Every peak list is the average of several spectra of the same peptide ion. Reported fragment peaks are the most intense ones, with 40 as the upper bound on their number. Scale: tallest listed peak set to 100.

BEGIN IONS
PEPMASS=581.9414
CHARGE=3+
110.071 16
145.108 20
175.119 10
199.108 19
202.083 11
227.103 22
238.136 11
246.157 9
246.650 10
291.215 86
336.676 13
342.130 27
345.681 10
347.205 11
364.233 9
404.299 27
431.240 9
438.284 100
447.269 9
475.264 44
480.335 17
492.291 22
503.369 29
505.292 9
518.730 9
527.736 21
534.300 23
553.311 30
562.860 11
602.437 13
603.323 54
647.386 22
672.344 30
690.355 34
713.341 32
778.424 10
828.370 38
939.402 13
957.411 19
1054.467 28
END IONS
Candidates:
* (itraq4)-TTQQSPEDC(cam)DFK(itraq4)	almost certain
Mods: an iTRAQ 4-plex tag on the N-terminus, carbamidomethylation on C9 and an iTRAQ 4-plex tag on K12
Calculated mass: 1742.8025 Da
Share of listed intensity explained: 70%
Bonds covered: 11 of 11
Assigned peaks:
291.22	y1
438.28	y2
553.31	y3
713.34	y4
828.37	y5
957.41	y6
1054.47	y7
527.74	y7^2
246.16	b1
347.21	b2
475.26	b3
603.32	b4
690.36	b5
939.40	y6-H2O
518.73	y7-H2O^2
672.34	b5-H2O
447.27	a3
199.11	int. PE-CO
227.10	int. PE
342.13	int. PED
145.11	intact tag

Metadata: Source species: Plasmodium falciparum. For these spectra the fragmentation method was HCD.